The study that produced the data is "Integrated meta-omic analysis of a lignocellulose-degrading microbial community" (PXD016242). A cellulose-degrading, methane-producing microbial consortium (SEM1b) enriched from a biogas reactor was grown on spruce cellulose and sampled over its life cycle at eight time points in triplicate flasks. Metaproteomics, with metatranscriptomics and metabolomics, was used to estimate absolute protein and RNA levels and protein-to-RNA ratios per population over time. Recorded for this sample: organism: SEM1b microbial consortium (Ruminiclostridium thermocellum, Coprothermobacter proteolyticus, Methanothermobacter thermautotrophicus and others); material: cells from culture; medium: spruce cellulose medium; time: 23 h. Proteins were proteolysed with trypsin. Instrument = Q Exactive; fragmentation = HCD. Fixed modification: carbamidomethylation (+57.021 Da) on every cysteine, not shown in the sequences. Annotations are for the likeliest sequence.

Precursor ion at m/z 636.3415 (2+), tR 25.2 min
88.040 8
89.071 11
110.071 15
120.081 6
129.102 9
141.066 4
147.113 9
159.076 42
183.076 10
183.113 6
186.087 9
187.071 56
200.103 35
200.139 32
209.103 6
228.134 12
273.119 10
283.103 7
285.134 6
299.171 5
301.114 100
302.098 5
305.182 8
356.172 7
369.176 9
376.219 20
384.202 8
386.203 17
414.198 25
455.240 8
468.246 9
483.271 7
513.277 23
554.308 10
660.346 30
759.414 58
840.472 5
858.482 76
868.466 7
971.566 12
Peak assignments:
147.113	y1 +K
305.182	y3 +GT
376.219	y4 +A
513.277	y5 +H
660.346	y6 +F
858.482	y8 +VV
971.566	y9 +I
187.071	b2 +DA
301.114	b3 +N
414.198	b4 +I
129.102	y1-H2O
840.472	y8-H2O
283.103	b3-H2O
88.040	a1
159.076	a2
273.119	a3
386.203	a4
186.087	AN internal
200.139	NI-CO internal
209.103	HA internal
228.134	NI internal
285.134	FH internal
299.171	ANI internal
356.172	FHA internal
384.202	VFH internal
455.240	VFHA internal
483.271	VVFH internal
110.071	immonium H
120.081	immonium F
Putative IDs:
  DANIVVFHAGTK (0.99)
Intensity explained: 78%; Stretches of unproven order: D1-A2, G10-T11